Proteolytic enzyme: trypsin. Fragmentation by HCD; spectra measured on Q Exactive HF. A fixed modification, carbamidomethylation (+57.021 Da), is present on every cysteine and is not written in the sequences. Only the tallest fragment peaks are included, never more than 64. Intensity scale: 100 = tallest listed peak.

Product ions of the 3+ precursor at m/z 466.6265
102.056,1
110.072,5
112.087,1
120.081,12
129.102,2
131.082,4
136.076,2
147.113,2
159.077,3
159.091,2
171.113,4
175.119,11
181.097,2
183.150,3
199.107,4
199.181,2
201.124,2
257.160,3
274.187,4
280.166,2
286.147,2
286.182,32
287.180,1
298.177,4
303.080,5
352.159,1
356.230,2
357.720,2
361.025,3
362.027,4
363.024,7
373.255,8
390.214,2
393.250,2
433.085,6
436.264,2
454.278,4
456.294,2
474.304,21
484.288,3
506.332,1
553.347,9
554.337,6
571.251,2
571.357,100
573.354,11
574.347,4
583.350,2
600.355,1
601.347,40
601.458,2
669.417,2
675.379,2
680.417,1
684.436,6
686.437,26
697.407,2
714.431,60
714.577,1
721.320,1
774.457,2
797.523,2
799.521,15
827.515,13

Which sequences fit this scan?
RPLSFLLPTVVR
Match probability: 0.99

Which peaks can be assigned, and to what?
112.087 [R-NH3 immonium], 120.081 [F immonium], 171.113 [int. PT-CO], 175.119 [y1], 181.097 [int. PT-H2O], 199.107 [int. PT], 201.124 [int. LS], 257.160 [y2-NH3], 274.187 [y2], 280.166 [int. PLS-H2O], 286.182 [y5++], 298.177 [int. PLS], 356.230 [y3-NH3], 357.720 [b6++], 373.255 [y3], 436.264 [b4-H2O], 454.278 [b4], 456.294 [y4-H2O], 474.304 [y4], 553.347 [y5-H2O], 571.357 [y5], 573.354 [a5], 601.347 [b5], 684.436 [y6], 686.437 [a6], 697.407 [b6-NH3], 714.431 [b6], 797.523 [y7], 799.521 [a7], 827.515 [b7]

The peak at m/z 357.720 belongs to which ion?
The peak at m/z 357.720 comes from b6++, that is, the first 6 residues (RPLSFL), charge 2+.